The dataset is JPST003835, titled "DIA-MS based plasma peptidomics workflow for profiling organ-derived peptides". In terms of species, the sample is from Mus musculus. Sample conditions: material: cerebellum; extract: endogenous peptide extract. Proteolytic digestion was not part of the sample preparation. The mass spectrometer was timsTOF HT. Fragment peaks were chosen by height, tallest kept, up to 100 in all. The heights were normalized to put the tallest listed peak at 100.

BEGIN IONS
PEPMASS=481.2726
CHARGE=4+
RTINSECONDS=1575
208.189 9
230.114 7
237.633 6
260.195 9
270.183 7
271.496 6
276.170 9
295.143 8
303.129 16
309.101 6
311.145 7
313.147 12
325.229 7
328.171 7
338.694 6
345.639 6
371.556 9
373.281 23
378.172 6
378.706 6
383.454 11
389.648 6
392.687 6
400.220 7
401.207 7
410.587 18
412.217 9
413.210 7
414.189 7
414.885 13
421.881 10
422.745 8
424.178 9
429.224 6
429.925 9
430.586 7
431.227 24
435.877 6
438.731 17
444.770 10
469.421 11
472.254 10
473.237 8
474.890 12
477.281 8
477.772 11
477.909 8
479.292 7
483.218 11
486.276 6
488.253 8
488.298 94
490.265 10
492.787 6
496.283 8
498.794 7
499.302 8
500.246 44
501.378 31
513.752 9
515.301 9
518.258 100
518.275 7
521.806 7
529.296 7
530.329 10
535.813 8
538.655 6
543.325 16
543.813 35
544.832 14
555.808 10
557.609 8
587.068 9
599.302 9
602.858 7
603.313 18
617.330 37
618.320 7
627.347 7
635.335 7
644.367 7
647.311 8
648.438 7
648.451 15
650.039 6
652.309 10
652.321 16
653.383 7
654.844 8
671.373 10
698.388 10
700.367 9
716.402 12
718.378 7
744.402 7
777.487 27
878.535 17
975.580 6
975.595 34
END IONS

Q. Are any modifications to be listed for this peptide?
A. No, there is none to report.

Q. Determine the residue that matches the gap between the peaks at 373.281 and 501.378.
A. Observed difference: 128.097. Matching residue: lysine (K). Residue mass: 128.095.

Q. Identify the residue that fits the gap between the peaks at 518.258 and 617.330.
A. Difference 99.072, in line with valine (V) (residue mass 99.068).

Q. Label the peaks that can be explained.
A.
260.195 y2
373.281 y3
501.378 y4
648.451 y5
777.487 y6
878.535 y7
975.595 y8
488.298 y8^2
602.858 y10^2
653.383 y11^2
431.227 b5
518.258 b6
617.330 b7
718.378 b8
479.292 y8-H2O^2
543.325 y9-H2O^2
543.813 y9-NH3^2
644.367 y11-H2O^2
413.210 b5-H2O
500.246 b6-H2O
700.367 b8-H2O
401.207 b9-H2O^2
490.265 a6
230.114 int. TQ
276.170 int. FK
303.129 int. SSGA
603.313 int. PTEFK
716.402 int. PTEFKI

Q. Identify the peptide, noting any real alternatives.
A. KSSGASVTTQPTEFKIKL (very strong)